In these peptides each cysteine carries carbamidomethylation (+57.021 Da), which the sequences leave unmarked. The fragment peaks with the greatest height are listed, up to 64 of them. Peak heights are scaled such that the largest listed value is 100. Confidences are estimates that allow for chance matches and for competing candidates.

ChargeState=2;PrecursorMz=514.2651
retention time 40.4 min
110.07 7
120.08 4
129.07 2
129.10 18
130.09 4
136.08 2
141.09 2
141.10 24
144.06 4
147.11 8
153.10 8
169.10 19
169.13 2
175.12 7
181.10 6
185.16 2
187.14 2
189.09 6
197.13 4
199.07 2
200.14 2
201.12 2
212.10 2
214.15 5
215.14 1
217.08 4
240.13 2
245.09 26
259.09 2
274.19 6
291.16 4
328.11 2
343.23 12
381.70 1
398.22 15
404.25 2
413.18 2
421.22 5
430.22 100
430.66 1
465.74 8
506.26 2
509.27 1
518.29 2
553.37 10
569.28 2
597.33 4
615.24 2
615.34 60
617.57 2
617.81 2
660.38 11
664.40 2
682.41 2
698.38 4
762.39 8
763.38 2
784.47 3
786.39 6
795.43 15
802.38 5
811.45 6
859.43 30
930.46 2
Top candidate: PAPM[Oxidation]PNIGSK - 0.99
Molecular formula: C44H74N12O14S; Theoretical neutral mass: 1026.5168 Da; Precursor error: -1.1 ppm; Protein match: E3 ubiquitin-protein ligase MYCBP2 (MYCBP2, O75592); Protein's organism: Homo sapiens; Precursor neutral mass: 1026.516 Da
Assigned peaks: {"y1-H2O": 129.10, "y1-NH3": 130.09, "a2": 141.10, "y1": 147.11, "b2": 169.10, "internal PN": 212.10, "internal PM[Oxidation]": 245.09, "y3": 291.16, "y7^2": 381.70, "y8-CH4SO^2": 398.22, "y4": 404.25, "b4": 413.18, "y8-H2O^2": 421.22, "y8^2": 430.22, "y9^2": 465.74, "y5": 518.29, "internal PM[Oxidation]PNI": 569.28, "y6-H2O": 597.33, "y6": 615.34, "y7-CH4SO": 698.38, "y7": 762.39, "y8-CH4SO": 795.43, "y8": 859.43, "y9": 930.46}

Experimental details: The biological source of the sample is Homo sapiens. Digestion enzyme: trypsin. Ions fragmented via HCD.